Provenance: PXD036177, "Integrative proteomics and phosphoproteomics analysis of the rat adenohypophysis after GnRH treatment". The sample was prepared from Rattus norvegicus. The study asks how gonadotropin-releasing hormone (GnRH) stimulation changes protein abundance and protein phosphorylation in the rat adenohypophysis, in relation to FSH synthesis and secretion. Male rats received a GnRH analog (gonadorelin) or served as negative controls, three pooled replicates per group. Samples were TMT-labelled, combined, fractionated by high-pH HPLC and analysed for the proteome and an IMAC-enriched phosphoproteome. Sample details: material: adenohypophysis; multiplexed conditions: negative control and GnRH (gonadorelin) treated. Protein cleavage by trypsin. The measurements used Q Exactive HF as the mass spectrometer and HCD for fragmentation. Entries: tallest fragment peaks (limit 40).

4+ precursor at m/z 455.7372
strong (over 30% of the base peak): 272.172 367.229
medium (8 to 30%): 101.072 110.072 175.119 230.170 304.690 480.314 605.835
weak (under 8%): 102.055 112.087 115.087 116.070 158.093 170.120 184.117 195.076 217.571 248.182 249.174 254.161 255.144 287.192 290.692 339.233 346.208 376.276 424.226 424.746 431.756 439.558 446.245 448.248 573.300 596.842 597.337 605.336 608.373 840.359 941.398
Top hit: (tmt)-HLQTGENHTSVDPR
Confidence: 99%
Alternatives: none found
Calculated mass: 1818.9176 Da; Error: +1.2 ppm; Matched intensity: 76%; Order not shown by the fragments: T4-E6, N7-T9, S10-D12
Marked peaks:
y(2): 272.172
b(1): 367.229
y(1): 175.119
immonium H: 110.072
b(2): 480.314
tag ion: 230.170
b(3)++: 304.690
immonium Q: 101.072
y(2)-NH3: 255.144
b(3): 608.373
y(1)-NH3: 158.093
a(1): 339.233
b(4)-H2O++: 346.208
immonium E: 102.055
y(5): 573.300
immonium R-NH3: 112.087
y(2)-H2O: 254.161
b(6)++: 448.248
b(1)++: 184.117